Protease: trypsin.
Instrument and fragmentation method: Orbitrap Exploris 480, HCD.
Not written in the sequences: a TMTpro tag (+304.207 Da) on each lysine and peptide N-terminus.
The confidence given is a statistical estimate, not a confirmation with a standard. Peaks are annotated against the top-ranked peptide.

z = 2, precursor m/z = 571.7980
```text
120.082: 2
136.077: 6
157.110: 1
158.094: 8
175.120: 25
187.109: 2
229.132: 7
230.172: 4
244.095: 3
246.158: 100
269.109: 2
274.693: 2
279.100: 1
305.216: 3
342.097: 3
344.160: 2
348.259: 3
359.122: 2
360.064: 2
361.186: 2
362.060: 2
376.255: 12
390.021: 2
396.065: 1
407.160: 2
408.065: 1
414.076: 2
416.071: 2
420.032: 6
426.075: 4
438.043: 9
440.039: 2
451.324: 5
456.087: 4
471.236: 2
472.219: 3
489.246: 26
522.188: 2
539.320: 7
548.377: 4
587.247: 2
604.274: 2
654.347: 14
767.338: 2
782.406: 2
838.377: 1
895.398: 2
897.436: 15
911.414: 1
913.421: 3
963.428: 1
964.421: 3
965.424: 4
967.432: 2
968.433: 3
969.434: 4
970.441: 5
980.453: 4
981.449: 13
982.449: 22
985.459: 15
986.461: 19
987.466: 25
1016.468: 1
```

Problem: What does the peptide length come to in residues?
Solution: Peptide length = 7 residues.

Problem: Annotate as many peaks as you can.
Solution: [(136.077, "imm Y"), (157.110, "y1-H2O"), (158.094, "y1-NH3"), (175.120, "y1"), (229.132, "y2-NH3"), (244.095, "int. DQ"), (246.158, "y2"), (279.100, "int. YD"), (305.216, "cleaved tag"), (344.160, "y3-NH3"), (348.259, "a1"), (359.122, "int. DQD"), (361.186, "y3"), (376.255, "b1"), (407.160, "int. YDQ"), (471.236, "y4-H2O"), (472.219, "y4-NH3"), (489.246, "y4"), (522.188, "int. YDQD"), (539.320, "b2"), (587.247, "y5-NH3"), (604.274, "y5"), (654.347, "b3"), (767.338, "y6"), (782.406, "b4"), (897.436, "b5")]

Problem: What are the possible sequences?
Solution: AYDQDAR, probability 0.99

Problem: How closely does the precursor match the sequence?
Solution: m/z calculated: 571.7917. Resulting error: +11.0 ppm.